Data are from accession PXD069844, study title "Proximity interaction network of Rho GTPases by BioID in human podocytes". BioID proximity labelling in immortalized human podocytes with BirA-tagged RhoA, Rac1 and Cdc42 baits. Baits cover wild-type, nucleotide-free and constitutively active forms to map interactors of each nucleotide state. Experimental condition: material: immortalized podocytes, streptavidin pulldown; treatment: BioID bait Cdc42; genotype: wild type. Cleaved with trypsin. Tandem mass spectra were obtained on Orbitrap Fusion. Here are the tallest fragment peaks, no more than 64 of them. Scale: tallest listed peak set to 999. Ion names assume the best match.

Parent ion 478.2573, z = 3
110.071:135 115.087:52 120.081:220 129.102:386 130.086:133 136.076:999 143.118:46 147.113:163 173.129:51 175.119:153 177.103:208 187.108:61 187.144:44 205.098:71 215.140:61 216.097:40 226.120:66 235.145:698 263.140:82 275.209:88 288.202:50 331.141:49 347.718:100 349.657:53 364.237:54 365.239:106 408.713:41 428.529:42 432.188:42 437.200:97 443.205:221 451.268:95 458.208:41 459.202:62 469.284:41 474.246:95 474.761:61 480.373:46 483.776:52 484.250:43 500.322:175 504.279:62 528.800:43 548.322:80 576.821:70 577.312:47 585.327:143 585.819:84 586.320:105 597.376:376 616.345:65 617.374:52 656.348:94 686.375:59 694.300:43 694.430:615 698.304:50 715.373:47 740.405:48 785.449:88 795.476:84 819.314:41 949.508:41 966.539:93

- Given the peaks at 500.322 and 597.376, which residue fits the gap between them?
  With a residue mass of 97.053, proline (P) matches the gap of 97.054.

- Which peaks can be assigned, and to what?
  y(1) 147.11, y(2) 275.21, y(4) 500.32, y(5) 597.38, y(6) 694.43, y(6)++ 347.72, y(7) 795.48, y(9) 966.54, y(9)++ 483.78, y(11)++ 585.82, b(2) 263.14, y(1)-H2O 129.10, y(1)-NH3 130.09, y(9)-NH3 949.51, y(11)-H2O++ 576.82, y(11)-NH3++ 577.31, a(2) 235.15, GF-CO internal 177.10, GF internal 205.10, NT internal 216.10, PQ internal 226.12, PPQK internal 451.27, PPPQK internal 548.32, imm F 120.08, imm Y 136.08, y(11)++ isotope 586.32

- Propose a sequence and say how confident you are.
  YVGFGNTPPPQKK
P(correct): 99%

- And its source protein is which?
  ADP-ribosylation factor GTPase-activating protein 1 (ARFGAP1, Q8N6T3), residues 183 to 195.

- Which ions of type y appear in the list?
  y1, y2, y4, y5, y6, y7, y9 and y11.

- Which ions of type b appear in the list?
  b2.

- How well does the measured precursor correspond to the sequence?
  The expected m/z is 478.2576, making the error -0.7 ppm.